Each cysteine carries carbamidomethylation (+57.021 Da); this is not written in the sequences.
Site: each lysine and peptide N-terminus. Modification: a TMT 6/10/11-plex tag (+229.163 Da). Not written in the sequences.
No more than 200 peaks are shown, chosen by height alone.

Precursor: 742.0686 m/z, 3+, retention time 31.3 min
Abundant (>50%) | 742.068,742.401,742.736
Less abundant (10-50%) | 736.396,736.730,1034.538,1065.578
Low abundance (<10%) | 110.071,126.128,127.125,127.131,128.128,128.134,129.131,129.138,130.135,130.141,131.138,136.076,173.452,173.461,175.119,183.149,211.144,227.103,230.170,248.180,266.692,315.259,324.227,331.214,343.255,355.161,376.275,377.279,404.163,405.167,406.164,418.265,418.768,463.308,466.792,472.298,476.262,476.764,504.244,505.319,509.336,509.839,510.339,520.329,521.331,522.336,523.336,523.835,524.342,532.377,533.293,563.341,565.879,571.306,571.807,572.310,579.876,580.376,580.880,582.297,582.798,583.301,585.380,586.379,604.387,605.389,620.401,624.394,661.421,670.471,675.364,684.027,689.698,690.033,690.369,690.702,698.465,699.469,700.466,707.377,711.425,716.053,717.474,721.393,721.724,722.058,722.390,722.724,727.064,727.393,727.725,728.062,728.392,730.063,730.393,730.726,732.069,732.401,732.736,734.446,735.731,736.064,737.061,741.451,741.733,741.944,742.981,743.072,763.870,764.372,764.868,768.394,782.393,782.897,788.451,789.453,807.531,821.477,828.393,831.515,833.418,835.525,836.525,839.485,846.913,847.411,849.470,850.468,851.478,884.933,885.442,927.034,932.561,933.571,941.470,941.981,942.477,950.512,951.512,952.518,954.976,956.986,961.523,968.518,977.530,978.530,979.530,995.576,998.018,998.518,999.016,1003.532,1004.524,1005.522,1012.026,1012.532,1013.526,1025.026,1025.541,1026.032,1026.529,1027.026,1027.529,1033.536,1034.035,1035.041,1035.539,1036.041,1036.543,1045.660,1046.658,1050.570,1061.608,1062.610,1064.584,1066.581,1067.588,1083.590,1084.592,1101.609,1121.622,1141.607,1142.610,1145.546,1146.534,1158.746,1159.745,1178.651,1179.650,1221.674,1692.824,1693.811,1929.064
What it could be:
#1 LLLEFTDTSYEEKR, carrying a sodium ion in place of a proton (+21.982 Da) at an undetermined site | strong
Source protein: Glutathione S-transferase Mu 3 (GSTM3, P21266)
Protein positions: 23-36
Protein's organism: Homo sapiens
Neutral mass: 2223.184 Da
Peaks accounted for: 126.13 [reporter], 127.13 [reporter], 127.13 [reporter], 128.13 [reporter], 128.13 [reporter], 129.13 [reporter], 129.14 [reporter], 130.14 [reporter], 130.14 [reporter], 131.14 [reporter], 136.08 [imm Y], 175.12 [y1], 230.17 [whole tag], 266.69 [y2(2+)], 315.26 [a1], 331.21 [y3(2+)], 343.26 [b1], 532.38 [y2], 571.31 [y7(2+)], 571.81 [y7(2+) M+1], 572.31 [y7(2+) M+2], 661.42 [y3], 670.47 [a4], 698.47 [b4], 699.47 [b4 M+1], 700.47 [b4 M+2], 736.06 [precursor-H2O(3+)], 736.40 [precursor-NH3(3+)], 736.73 [precursor-NH3(3+) M+1], 737.06 [precursor-NH3(3+) M+2], 742.07 [precursor(3+)], 742.40 [precursor(3+) M+1], 742.74 [precursor(3+) M+2], 743.07 [precursor(3+) M+3], 763.87 [y10(2+)], 764.37 [y10(2+) M+1], 764.87 [y10(2+) M+2], 828.39 [y11(2+)], 884.93 [y12(2+)], 885.44 [y12(2+) M+1], 941.47 [y13(2+)], 1025.54 [b13(2+)], 1065.58 [b7-H2O], 1066.58 [b7-H2O M+1], 1067.59 [b7-H2O M+2], 1083.59 [b7], 1084.59 [b7 M+1], 1141.61 [y7], 1142.61 [y7 M+1], 1692.82 [b12]

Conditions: Material from Homo sapiens was analysed. Experimental condition: material: sperm from semen; clinical group: normal. enzyme=trypsin. Instrument and fragmentation method: Orbitrap Fusion, HCD.